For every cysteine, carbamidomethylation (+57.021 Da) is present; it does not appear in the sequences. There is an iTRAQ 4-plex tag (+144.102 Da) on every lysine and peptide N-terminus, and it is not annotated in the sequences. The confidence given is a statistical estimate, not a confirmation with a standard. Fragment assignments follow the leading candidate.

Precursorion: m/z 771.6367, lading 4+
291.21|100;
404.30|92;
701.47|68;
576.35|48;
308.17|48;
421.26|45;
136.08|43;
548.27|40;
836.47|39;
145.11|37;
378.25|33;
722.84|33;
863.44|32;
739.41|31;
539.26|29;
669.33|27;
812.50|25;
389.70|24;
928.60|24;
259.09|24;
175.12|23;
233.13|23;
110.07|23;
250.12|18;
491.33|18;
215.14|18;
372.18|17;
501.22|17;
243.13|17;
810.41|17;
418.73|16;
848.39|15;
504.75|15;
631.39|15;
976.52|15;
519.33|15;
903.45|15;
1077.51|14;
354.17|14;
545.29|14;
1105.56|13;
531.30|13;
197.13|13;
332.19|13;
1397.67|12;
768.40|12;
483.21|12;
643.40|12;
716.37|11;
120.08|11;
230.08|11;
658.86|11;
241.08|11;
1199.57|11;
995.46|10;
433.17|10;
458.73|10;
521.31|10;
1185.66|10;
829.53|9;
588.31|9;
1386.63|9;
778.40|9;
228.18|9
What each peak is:
imm(H) 110.07
imm(Y) 136.08
intact tag 145.11
y1 291.21
b1 308.17
y2 404.30
y6++ 418.73
b2 421.26
int. PYGD 433.17
y3 519.33
b8++ 545.29
y4 576.35
b4 631.39
b10++ 658.86
int. PLYTGH 669.33
y5 739.41
b13++ 810.41
y6 836.47
b15++ 903.45
Ranked matches:
  YIPLYTGHVQSTDADNVDNPYGDIK, confident, 99%
Formula: C132[13C]6H207N33[15N]2O45
Theoretical neutral mass: 3082.5127 Da
Mass error: +1.6 ppm
Explained intensity: 45%
Precursor neutral mass: 3082.518 Da

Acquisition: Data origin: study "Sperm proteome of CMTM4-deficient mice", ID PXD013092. In terms of species, the sample is from Mus musculus. Proteolysis was carried out with trypsin. The experiment used Q Exactive as its mass spectrometer.